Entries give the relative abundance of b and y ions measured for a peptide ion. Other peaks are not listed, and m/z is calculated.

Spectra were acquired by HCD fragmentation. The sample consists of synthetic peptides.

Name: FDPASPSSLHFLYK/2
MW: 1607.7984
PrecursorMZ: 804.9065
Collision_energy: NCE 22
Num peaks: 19
147.113 1 y1
263.103 2 b2
310.176 2 y2
360.155 1 b3
423.260 1 y3
431.193 3 b4
518.225 10 b5
546.298 1 y9++
570.329 1 y4
589.814 6 y10++
673.859 100 y12++
707.388 1 y5
731.372 4 y13++
731.854 2 b13++
1091.588 22 y9
1178.620 8 y10
1249.658 2 y11
1299.637 2 b12
1346.710 3 y12

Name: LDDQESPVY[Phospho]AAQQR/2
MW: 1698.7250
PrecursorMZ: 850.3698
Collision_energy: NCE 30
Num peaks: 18
175.119 6 y1
229.118 6 b2
303.178 5 y2
344.145 6 b3
431.236 7 y3
472.204 6 b4
502.273 11 y4
506.734 14 y8++
550.250 4 y9++
573.310 14 y5
601.246 6 b5
678.801 1 y11++
688.278 2 b6
816.340 21 y6
915.408 7 y7
1012.461 100 y8
1099.493 54 y9
1228.536 7 y10

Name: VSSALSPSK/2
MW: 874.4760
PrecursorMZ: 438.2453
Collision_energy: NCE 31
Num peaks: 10
147.113 10 y1
187.108 38 b2
234.145 6 y2
331.198 75 y3
345.177 1 b4
418.230 46 y4
531.314 31 y5
602.351 25 y6
689.383 100 y7
776.415 98 y8

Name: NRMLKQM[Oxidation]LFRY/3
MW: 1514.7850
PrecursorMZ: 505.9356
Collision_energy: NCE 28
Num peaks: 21
182.081 38 y1
271.151 8 b2
299.671 2 y4++
322.189 7 b5++
338.182 13 y2
373.189 5 y5++
386.218 35 b6++
402.192 12 b3
437.218 25 y6++
459.736 15 b7++
501.266 28 y7++
515.276 70 b4
516.278 23 b8++
557.807 7 y8++
589.812 3 b9++
598.335 62 y4
623.328 10 y9++
643.371 100 b5
745.370 43 y5
771.429 5 b6
873.429 17 y6

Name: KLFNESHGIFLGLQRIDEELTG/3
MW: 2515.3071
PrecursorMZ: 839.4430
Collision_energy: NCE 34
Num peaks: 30
177.087 100 y2
242.186 9 b2
290.171 6 y3
389.255 4 b3
428.719 19 b7++
457.230 89 b8++
513.772 47 b9++
587.309 39 y10++
632.340 6 b5
643.848 12 b11++
719.372 8 b6
728.901 4 b13++
792.930 3 b14++
830.949 4 y15++
856.431 12 b7
870.981 6 b15++
913.453 20 b8
927.523 4 b16++
932.468 3 y8
985.036 18 b17++
1026.537 15 b9
1049.558 16 b18++
1060.527 3 y9
1114.079 69 b19++
1170.621 20 b20++
1173.611 11 y10
1230.632 18 y11
1286.689 3 b11
1343.711 7 b12
1490.785 3 y13